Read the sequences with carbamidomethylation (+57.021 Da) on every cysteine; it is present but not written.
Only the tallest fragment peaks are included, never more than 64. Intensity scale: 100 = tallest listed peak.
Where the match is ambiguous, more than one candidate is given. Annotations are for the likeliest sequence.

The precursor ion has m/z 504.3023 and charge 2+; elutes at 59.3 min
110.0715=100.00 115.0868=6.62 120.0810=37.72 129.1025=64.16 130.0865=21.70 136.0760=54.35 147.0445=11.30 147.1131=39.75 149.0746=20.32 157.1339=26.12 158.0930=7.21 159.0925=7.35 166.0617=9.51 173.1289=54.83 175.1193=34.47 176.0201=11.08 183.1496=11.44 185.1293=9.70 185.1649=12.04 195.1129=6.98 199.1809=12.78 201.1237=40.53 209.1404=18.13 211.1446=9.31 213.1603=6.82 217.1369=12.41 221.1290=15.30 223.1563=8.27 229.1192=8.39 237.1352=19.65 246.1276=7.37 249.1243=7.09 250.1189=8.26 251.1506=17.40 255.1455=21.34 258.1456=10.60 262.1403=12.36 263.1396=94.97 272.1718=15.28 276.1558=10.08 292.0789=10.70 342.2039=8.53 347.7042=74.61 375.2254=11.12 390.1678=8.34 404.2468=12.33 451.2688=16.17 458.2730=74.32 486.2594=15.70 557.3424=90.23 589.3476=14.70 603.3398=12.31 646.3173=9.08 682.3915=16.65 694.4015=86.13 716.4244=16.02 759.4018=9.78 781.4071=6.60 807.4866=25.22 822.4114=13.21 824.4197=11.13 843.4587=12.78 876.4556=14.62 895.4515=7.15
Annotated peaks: 110.0715 [imm H], 158.0930 [y1-NH3], 173.1289 [a2], 175.1193 [y1], 201.1237 [b2], 209.1404 [int. HV-CO], 221.1290 [y4-NH3 2+], 223.1563 [int. IH-CO], 237.1352 [int. HV], 251.1506 [int. IH], 255.1455 [y2-NH3], 272.1718 [y2], 347.7042 [y6 2+], 404.2468 [y7 2+], 451.2688 [b4], 458.2730 [y4], 557.3424 [y5], 694.4015 [y6], 807.4866 [y7]
Match: SLIHVSVPR, 0.99
Modifications: none
Formula: C45H78N14O12
Monoisotopic mass: 1006.5924 Da
Precursor error: -2.3 ppm
Intensity explained: 49%
Bond coverage: 6 of 8
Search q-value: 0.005
Protein match: UDP-glucose:glycoprotein glucosyltransferase (A0A8R2R505)
Species: Bombyx mori
Neutral mass: 1006.590 Da

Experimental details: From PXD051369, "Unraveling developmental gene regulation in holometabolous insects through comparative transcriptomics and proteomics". The biological material was derived from Bombyx mori. Recorded for this sample: material: whole animal; time: pupa, day 3 post-pupation; stage: pupa. Enzyme: trypsin. MS2 spectra: HCD, acquired on Orbitrap Exploris 480.